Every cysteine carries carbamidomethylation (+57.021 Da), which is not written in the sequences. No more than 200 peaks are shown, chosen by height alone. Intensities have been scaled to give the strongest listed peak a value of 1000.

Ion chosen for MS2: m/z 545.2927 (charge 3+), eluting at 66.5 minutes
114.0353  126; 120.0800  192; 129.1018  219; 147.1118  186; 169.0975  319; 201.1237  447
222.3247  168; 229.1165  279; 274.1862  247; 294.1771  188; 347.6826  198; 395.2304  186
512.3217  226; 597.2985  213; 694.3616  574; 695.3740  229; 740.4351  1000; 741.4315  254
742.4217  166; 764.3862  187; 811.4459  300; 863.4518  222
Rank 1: IREILDAEPAMTFK
Confidence: high, 99%
Other candidates: -
PTMs: none
Mass error: +1.1 ppm
Share of listed intensity explained: 69%
From protein: ABC transporter, ATP-binding/permease protein (SP_2075, A0A0H2USC5)
Residues: 303-316
Measured neutral mass: 1632.856 Da
Stretches of unproven order: I1-I4, L5-D6, A7-E8, A10-M11
Matched peaks:
- y1, 147.11
- y2, 294.18
- y3, 395.23
- y5, 597.30
- y6, 694.36
- y6^2, 347.68
- b4, 512.32
- b6, 740.44
- y1-H2O, 129.10
- int(PA), 169.10
- int(LD-CO), 201.12
- int(LD), 229.12
- immonium F, 120.08

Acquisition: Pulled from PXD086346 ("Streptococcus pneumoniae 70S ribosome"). The sample under study is from Streptococcus pneumoniae TIGR4. The sample: strain: TIGR4; material: purified 70S ribosome; genotype: wild type; extract: in-gel trypsin digest, three gel slices. The peptides result from digestion with trypsin. Spectra from Q Exactive HF.